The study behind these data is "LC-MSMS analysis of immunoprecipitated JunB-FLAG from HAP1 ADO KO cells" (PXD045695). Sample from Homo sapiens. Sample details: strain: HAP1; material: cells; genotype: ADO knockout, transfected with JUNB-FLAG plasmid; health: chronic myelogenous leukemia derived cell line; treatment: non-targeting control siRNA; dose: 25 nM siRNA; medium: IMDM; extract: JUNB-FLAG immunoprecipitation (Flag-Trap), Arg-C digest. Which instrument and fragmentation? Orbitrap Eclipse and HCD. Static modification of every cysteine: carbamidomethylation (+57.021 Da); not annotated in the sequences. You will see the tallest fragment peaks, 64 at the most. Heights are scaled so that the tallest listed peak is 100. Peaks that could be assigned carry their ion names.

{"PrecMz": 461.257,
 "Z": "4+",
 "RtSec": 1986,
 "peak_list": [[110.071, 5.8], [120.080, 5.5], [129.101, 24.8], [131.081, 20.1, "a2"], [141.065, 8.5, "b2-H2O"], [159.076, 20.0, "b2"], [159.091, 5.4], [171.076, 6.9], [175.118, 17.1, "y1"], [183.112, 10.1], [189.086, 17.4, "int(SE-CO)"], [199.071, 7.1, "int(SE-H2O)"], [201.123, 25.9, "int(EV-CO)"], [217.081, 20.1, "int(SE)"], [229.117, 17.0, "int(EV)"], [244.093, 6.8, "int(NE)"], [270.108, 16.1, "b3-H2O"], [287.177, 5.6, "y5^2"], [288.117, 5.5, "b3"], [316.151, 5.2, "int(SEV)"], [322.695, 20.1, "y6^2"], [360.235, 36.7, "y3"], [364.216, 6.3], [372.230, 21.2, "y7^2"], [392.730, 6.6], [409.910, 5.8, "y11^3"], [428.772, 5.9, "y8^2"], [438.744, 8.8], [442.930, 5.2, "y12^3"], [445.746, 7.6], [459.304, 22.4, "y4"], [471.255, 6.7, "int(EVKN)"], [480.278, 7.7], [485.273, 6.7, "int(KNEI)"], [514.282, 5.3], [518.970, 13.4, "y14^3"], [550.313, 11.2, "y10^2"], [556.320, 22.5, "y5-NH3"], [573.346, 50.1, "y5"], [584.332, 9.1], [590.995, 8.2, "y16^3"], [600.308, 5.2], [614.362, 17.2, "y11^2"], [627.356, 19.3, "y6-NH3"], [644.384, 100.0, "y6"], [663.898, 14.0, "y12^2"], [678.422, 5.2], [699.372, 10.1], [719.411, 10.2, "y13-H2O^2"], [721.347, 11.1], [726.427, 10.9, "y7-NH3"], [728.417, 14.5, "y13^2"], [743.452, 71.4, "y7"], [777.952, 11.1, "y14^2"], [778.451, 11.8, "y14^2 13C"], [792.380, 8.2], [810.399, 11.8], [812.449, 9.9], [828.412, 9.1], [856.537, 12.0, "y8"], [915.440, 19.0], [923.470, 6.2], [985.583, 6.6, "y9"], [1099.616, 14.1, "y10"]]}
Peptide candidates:
* ASEVEVKNEIVANVGKR, 99%
Modified residues: none; Elemental formula: C78H136N24O27; Calculated mass: 1841.0007 Da; Source protein: Leucine-rich repeat flightless-interacting protein 1 (LRRFIP1, Q32MZ4); Order not fixed by the main ion series: G15-K16